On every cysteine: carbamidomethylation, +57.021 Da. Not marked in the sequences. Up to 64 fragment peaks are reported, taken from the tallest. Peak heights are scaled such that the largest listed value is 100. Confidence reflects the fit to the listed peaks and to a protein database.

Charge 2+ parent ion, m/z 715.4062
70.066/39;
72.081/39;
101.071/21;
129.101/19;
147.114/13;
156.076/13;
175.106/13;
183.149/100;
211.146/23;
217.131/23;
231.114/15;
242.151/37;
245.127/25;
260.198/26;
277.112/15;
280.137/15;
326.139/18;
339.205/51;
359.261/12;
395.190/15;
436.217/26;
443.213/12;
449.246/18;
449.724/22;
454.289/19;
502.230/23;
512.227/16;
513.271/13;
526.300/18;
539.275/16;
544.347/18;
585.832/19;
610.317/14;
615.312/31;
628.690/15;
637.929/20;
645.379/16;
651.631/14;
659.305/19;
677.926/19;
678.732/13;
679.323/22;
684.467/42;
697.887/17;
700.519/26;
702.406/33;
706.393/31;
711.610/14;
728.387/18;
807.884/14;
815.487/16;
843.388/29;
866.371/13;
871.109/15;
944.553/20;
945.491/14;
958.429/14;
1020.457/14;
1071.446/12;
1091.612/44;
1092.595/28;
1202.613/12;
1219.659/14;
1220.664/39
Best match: PIQFELGTGQVIK
Est. probability: 99%
Theoretical neutral mass: 1428.7977 Da
Precursor mass error: +0.1 ppm
Bonds covered: 9 of 12
Termini: one end was not made by the enzyme
Ions assigned: 70.066 imm. P, 72.081 imm. V, 101.071 imm. Q, 147.114 y1, 183.149 a2, 211.146 b2, 260.198 y2, 339.205 b3, 359.261 y3, 544.347 y5, 615.312 b5, 702.406 y7, 706.393 precursor-H2O++, 728.387 b6, 815.487 y8, 944.553 y9, 1091.612 y10, 1219.659 y11

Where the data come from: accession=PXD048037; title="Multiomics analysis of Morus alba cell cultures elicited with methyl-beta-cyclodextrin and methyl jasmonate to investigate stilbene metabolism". In terms of species, the sample is from Morus alba. Sample conditions: material: suspension culture cells; extract: total protein, phenol extraction, tryptic digest; time: 72 h. Proteolytic enzyme: trypsin. Fragment spectra were generated by CID and measured on 6550 iFunnel Q-TOF LC/MS.